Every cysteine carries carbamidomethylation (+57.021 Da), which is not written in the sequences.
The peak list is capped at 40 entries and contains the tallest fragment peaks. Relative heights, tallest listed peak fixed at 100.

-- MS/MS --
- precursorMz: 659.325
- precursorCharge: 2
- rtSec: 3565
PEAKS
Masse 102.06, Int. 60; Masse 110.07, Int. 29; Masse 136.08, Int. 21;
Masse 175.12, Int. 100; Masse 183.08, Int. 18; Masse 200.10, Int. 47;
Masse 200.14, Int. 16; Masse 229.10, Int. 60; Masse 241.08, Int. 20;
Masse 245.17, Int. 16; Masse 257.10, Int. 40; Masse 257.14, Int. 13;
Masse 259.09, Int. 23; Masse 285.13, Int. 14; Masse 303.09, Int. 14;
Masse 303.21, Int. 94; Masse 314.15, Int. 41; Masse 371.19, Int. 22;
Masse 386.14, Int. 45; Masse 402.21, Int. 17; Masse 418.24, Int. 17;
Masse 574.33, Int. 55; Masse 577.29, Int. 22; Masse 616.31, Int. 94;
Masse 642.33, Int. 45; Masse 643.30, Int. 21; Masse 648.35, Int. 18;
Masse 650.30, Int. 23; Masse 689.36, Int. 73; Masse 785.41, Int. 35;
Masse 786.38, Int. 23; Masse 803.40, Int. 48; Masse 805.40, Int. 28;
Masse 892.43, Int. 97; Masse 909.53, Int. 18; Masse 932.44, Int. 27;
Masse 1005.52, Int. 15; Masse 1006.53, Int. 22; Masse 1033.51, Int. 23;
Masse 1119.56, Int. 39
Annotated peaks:
- immonium H, 110.07
- y(1), 175.12
- y(5), 648.35
- y(6), 785.41
Call: ASCTLHCSILR
Est. probability: 85%
Formula: C53H92N18O17S2 | Share of listed intensity explained: 13% | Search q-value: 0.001 | Protein: Double C2-like domain-containing protein alpha (DOC2A, Q14183) | Residues: 102-112 | Taxon: Homo sapiens | Neutral mass: 1316.635 Da | Residues whose order the peaks leave open: A1-L5, C7-L10

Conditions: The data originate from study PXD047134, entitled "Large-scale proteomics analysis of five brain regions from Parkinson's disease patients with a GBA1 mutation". The biological source of the sample is Homo sapiens. Experimental condition: material: brain tissue; clinical group: idiopathic Parkinson's disease. Proteins were proteolysed with trypsin. For these measurements the instrument was Q Exactive HF and fragmentation was done by HCD.